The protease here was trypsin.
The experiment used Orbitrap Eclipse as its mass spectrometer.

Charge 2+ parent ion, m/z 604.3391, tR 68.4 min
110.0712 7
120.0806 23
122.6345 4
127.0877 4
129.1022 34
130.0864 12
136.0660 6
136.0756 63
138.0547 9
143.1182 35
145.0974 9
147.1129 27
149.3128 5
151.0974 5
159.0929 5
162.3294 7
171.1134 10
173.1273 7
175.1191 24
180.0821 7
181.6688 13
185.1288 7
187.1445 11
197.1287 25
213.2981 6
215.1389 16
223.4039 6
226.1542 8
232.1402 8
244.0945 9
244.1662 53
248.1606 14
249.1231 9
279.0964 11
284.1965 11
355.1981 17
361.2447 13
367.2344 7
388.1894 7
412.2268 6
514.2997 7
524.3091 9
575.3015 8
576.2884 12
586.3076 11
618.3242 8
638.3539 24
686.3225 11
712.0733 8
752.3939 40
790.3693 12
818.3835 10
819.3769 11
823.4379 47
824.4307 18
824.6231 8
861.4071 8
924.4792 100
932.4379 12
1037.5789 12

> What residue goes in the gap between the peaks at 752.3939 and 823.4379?
The distance between the peaks is 71.0440, which fits the residue mass of alanine (A), 71.0371.

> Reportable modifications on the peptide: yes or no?
No modification to report.

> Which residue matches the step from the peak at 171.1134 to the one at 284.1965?
The match is leucine or isoleucine (L/I): gap 113.0831, residue mass 113.0841.

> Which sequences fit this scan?
GLITANGGYLTK
Match confidence: secure
Other candidates: -

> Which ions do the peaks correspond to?
y1 147.1129
y2 248.1606
y3 361.2447
y4 524.3091
y6 638.3539
y7 752.3939
y8 823.4379
y9 924.4792
b2 171.1134
b3 284.1965
y1-H2O 129.1022
y1-NH3 130.0864
b4-H2O 367.2344
a2 143.1182
internal IT-CO 187.1445
internal IT-H2O 197.1287
internal IT 215.1389
imm(Y) 136.0756

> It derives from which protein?
Conserved protein (Rv1867, P95148), residues 380 to 391.

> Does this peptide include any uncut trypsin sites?
There are none.

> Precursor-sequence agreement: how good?
The error is +2.3 ppm relative to the theoretical m/z of 604.3377.

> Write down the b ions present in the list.
b2 and b3.